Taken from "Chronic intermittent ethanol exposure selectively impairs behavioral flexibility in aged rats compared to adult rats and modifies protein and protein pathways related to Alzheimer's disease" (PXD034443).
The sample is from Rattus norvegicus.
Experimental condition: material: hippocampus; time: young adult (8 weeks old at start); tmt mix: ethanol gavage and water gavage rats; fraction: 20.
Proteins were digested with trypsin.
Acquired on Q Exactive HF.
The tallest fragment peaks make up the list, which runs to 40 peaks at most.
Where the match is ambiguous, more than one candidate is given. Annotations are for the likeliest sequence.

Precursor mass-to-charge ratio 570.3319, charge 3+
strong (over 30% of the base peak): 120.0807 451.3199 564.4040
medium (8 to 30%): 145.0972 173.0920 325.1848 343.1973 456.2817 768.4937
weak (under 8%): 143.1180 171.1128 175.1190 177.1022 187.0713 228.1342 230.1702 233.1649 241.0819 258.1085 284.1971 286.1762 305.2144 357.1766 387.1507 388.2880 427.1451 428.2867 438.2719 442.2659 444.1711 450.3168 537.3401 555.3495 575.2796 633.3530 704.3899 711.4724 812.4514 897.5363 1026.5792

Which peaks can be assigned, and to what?
  120.0807 immonium F
  143.1180 internal LG-CO
  145.0972 a2+
  171.1128 internal LG
  173.0920 b2+
  187.0713 internal EG
  228.1342 internal VQ
  258.1085 internal QE
  284.1971 internal LGI
  286.1762 b3+
  305.2144 cleaved tag
  325.1848 b4-H2O+
  343.1973 b4+
  357.1766 internal VQE
  387.1507 internal QEE
  428.2867 a5+
  438.2719 b5-H2O+
  444.1711 internal QEEG
  451.3199 y1+
  456.2817 b5+
  537.3401 b6-H2O+
  555.3495 b6+
  564.4040 y2+
  711.4724 y3+
  768.4937 y4+
  812.4514 b8+
  897.5363 y5+
  1026.5792 y6+

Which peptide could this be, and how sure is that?
#1 TALGIVQEEGFLK[+304.2071]: 99%

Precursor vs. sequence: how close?
Calculation gives m/z 570.3317, hence an error of +0.4 ppm.